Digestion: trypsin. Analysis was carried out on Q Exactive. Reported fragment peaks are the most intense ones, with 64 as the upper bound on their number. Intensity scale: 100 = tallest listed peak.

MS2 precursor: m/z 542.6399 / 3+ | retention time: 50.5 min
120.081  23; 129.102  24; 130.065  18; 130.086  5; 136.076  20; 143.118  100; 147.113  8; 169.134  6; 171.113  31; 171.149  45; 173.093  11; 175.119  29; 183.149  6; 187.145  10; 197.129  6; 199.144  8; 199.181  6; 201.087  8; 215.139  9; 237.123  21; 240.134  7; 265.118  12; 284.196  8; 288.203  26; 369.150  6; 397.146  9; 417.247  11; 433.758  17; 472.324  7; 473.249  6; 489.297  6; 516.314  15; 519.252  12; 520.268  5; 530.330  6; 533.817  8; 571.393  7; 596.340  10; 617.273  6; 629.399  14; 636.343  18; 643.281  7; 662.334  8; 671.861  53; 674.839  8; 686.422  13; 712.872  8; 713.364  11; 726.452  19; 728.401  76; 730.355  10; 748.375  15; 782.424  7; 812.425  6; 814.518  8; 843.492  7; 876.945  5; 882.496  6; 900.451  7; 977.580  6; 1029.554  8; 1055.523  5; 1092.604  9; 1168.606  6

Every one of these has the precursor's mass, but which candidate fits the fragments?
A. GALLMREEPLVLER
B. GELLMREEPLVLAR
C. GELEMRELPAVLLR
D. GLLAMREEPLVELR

Candidate D, GLLAMREEPLVELR. Number of matched b and y ions: 7 for A, 4 for B, 4 for C and 11 for D.

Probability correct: 99%
Assigned peaks:
* 175.119 = y1
* 288.203 = y2
* 417.247 = y3
* 516.314 = y4
* 629.399 = y5
* 726.452 = y6
* 636.343 = y10²⁺
* 671.861 = y11²⁺
* 728.401 = y12²⁺
* 171.113 = b2
* 284.196 = b3
* 143.118 = a2
Probable second peptide in the scan: GITYVDYKDVALLR (3+, m/z 542.64): y4 472.324, y5 571.393, y6 686.422, y7 814.518, y8 977.580, y9 1092.604